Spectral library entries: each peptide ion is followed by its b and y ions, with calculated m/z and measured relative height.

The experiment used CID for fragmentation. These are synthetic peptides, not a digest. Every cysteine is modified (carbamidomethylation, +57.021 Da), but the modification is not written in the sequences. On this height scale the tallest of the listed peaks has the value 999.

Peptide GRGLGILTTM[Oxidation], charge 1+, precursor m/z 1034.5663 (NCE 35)
368.149	40	y3
384.235	50	b4
441.257	60	b5
481.233	90	y4
554.341	90	b6
594.317	20	y5
651.338	80	y6
667.425	180	b7
764.422	20	y7
768.473	170	b8
821.444	270	y8
869.520	999	b9
977.545	10	y9

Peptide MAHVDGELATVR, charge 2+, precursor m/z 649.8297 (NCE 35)
340.144	210	b3
375.235	40	y3
439.212	110	b4
446.272	50	y4
462.716	20	b9++
513.240	10	b10++
548.791	999	y10++
554.239	90	b5
559.356	70	y5
584.309	80	y11++
611.261	30	b6
688.399	30	y6
740.303	60	b7
745.420	170	y7
853.387	40	b8
860.447	509	y8
924.424	60	b9
959.516	300	y9
1025.472	10	b10
1096.575	20	y10

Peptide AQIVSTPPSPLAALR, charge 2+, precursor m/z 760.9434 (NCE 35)
313.187	40	b3
412.255	70	b4
461.279	10	y9++
499.287	20	b5
600.335	210	b6
640.414	20	y6
661.396	50	y13++
824.499	30	y8
921.552	999	y9
1022.599	110	y10
1109.631	170	y11
1208.700	60	y12
1321.784	10	y13
1346.768	20	b14